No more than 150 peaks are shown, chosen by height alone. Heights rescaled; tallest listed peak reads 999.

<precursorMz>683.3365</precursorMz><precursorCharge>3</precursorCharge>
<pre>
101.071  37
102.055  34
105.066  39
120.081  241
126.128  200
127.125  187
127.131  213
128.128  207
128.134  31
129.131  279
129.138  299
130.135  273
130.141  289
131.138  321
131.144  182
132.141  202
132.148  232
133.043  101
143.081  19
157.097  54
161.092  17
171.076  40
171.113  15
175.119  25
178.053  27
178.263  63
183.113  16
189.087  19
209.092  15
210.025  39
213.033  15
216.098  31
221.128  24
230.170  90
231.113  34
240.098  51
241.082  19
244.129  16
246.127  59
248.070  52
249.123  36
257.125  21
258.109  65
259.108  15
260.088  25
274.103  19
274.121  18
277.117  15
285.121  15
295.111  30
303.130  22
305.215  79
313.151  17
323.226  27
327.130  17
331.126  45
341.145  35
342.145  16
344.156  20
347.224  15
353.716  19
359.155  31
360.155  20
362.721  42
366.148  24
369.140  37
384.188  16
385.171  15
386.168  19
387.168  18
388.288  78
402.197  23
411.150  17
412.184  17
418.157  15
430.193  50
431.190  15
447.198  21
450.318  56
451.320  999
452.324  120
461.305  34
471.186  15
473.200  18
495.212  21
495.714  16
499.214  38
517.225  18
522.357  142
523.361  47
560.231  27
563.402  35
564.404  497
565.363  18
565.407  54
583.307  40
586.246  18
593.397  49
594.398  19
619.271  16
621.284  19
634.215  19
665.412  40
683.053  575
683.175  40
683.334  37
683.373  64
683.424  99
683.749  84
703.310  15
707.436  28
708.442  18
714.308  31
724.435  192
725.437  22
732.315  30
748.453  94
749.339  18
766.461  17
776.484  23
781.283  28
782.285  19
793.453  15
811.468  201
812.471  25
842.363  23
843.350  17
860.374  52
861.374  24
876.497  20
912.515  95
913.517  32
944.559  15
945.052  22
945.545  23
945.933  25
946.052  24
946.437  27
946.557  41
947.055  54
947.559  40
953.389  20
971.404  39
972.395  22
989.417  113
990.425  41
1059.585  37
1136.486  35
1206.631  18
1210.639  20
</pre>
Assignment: VGSDASSQQEFTSC[+57.0215]LK[+304.2071] - very high, 99%
Modifications: carbamidomethylation on C14 and a TMTpro tag on K16; Molecular formula: C79[13C]7H139N21[15N]2O32S; Theoretical neutral mass: 2046.9853 Da; Protein: Peroxisomal biogenesis factor 19 (Pex19, Q8VCI5); Residues: 115-130; Neutral mass: 2046.988 Da; Order taken from the database: V1-G2, S7-Q8
Identified fragments: [(101.071, "immonium Q"), (102.055, "immonium E"), (120.081, "immonium F"), (126.128, "reporter"), (127.125, "reporter"), (127.131, "reporter"), (128.128, "reporter"), (128.134, "reporter"), (129.131, "reporter"), (129.138, "reporter"), (130.135, "reporter"), (130.141, "reporter"), (131.138, "reporter"), (131.144, "reporter"), (132.141, "reporter"), (132.148, "reporter"), (133.043, "immonium C(cam)"), (157.097, "b2"), (161.092, "int. TS-CO"), (171.076, "int. TS-H2O"), (189.087, "int. TS"), (216.098, "int. SQ"), (221.128, "int. FT-CO"), (231.113, "int. FT-H2O"), (240.098, "int. QE-H2O"), (244.129, "b3"), (246.127, "int. C[+57.0215]L-CO"), (248.070, "int. SC[+57.0215]"), (249.123, "int. FT"), (257.125, "int. QQ"), (258.109, "int. QE"), (259.108, "int. EF-H2O"), (260.088, "int. GSD"), (274.103, "int. SDA"), (274.121, "int. C[+57.0215]L"), (277.117, "int. EF"), (285.121, "int. SSQ-H2O"), (303.130, "int. SSQ"), (305.215, "intact tag"), (331.126, "int. GSDA"), (341.145, "b4-H2O"), (342.145, "b4-H2O iso1"), (344.156, "int. SQQ"), (359.155, "b4"), (362.721, "y3(2+)"), (386.168, "int. QQE"), (402.197, "a5"), (412.184, "b5-H2O"), (430.193, "b5"), (431.190, "int. SSQQ"), (451.320, "y1"), (452.324, "y1 iso1"), (473.200, "int. SQQE"), (499.214, "b6-H2O"), (517.225, "b6"), (564.404, "y2"), (565.407, "y2 iso1"), (586.246, "b7-H2O"), (683.334, "prec(3+)"), (714.308, "b8-H2O"), (724.435, "y3"), (725.437, "y3 iso1"), (732.315, "b8"), (793.453, "y4-H2O"), (811.468, "y4"), (812.471, "y4 iso1"), (842.363, "b9-H2O"), (843.350, "b9-NH3"), (860.374, "b9"), (861.374, "b9 iso1"), (912.515, "y5"), (913.517, "y5 iso1"), (971.404, "b10-H2O"), (972.395, "b10-NH3"), (989.417, "b10"), (990.425, "b10 iso1"), (1059.585, "y6"), (1136.486, "b11")]

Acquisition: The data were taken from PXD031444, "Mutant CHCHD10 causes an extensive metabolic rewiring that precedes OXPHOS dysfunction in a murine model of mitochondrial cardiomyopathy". The sample analysed here came from Mus musculus. Sample details: material: heart. Digestion: trypsin. These are HCD spectra acquired on Orbitrap Fusion Lumos.